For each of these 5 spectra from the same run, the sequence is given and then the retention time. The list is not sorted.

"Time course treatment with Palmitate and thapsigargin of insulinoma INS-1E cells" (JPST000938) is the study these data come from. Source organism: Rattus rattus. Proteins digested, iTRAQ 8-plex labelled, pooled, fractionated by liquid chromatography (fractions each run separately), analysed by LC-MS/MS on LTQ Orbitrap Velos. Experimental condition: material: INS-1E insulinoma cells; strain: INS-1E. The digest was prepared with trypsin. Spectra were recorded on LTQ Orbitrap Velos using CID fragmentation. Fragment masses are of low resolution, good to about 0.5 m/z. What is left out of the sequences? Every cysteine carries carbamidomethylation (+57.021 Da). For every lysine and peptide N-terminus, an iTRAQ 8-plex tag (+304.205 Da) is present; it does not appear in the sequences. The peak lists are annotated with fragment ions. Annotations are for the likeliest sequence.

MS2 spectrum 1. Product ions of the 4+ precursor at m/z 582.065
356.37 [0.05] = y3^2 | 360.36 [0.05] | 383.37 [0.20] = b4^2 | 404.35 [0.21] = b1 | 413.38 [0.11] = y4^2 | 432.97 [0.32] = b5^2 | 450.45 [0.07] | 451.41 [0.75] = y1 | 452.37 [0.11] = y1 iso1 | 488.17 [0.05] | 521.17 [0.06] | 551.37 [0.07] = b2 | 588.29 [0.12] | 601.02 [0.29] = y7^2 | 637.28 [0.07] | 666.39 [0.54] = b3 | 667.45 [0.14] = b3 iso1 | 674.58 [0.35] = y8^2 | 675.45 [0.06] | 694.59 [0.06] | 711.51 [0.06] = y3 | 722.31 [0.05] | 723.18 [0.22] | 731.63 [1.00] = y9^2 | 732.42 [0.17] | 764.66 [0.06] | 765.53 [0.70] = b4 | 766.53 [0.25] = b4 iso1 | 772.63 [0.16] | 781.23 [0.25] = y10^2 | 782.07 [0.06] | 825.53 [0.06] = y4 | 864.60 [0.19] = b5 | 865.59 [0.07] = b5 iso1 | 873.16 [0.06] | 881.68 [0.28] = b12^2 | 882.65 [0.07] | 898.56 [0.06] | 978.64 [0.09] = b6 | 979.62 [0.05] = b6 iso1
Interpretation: VFDVVNFDM(ox)INM(ox)LK
How sure: 99%
Eluted at 61.8 min

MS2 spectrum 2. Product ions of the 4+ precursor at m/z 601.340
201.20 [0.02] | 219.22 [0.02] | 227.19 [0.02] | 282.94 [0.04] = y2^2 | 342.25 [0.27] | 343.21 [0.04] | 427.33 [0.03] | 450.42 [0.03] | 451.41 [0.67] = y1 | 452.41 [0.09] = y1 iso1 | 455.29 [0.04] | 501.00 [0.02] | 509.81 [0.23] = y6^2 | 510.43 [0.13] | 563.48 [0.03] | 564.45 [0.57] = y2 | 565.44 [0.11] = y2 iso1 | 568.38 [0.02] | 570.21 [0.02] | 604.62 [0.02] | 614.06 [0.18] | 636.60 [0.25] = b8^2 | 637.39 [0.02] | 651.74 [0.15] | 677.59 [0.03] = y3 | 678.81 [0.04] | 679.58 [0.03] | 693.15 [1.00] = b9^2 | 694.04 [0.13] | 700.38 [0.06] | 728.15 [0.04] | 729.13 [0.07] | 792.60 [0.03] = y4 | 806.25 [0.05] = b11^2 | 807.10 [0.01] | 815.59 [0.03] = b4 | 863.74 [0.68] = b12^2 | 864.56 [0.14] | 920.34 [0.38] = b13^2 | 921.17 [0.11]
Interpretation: LHLFPDEDIPEDILK
How sure: 99%
Eluted at 58.8 min

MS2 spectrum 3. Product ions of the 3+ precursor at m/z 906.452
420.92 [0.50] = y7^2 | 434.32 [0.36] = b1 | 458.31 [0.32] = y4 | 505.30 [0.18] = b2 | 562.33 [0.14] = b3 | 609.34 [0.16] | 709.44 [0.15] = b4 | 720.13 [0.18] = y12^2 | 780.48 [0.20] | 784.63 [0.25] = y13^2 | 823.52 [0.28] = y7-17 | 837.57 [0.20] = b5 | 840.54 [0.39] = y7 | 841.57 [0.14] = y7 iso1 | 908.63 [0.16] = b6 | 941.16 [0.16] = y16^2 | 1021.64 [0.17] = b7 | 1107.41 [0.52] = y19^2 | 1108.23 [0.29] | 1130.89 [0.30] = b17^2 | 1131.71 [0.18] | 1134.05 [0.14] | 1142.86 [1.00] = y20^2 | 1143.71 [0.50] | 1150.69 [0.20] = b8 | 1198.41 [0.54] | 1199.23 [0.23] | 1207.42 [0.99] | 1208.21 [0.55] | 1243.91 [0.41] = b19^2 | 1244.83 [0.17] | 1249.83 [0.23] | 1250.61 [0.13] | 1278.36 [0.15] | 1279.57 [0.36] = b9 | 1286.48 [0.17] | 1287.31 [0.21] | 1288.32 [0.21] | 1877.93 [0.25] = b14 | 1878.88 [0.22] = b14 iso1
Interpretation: EAGFQALEEQNQVEPREPEGR
How sure: 99%
Eluted at 44.3 min

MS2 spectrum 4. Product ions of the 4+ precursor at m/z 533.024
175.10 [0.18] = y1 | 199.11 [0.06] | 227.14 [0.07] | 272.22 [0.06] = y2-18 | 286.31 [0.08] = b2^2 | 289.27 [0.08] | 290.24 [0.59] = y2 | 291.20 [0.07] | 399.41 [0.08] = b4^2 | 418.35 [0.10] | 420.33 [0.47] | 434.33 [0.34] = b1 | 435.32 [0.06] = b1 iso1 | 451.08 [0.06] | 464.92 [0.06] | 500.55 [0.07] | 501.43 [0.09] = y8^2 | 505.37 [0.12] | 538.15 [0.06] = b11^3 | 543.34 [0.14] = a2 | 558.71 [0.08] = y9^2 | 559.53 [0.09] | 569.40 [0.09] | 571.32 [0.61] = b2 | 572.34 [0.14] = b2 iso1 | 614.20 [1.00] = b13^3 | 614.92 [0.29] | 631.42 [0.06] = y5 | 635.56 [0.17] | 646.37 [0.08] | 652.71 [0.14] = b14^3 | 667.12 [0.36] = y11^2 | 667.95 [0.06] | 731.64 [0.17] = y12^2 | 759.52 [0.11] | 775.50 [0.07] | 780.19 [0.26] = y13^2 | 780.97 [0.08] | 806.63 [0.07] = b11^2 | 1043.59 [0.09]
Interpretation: EHPESEDRTLIIDDR
How sure: 99%
Eluted at 32.0 min

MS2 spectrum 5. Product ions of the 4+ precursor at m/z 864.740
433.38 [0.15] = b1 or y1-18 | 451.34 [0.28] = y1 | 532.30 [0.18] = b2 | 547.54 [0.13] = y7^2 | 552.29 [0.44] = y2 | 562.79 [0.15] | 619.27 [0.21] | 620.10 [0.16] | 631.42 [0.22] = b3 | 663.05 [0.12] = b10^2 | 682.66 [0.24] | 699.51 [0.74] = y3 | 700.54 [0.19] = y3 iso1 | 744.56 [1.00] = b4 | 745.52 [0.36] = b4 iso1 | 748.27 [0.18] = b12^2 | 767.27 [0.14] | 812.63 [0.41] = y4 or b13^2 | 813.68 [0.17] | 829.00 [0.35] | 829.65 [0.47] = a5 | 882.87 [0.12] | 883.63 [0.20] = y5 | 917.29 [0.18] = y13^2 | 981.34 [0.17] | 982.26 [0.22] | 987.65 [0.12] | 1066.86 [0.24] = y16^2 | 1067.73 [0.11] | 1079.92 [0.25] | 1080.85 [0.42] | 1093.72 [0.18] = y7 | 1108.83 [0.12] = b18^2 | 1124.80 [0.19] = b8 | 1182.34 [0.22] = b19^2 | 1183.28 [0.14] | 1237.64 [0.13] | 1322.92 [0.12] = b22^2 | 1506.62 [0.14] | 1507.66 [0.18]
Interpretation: QVVLIPGLISGLEEDQYGM(ox)PLAIFTK
How sure: 99%
Eluted at 70.5 min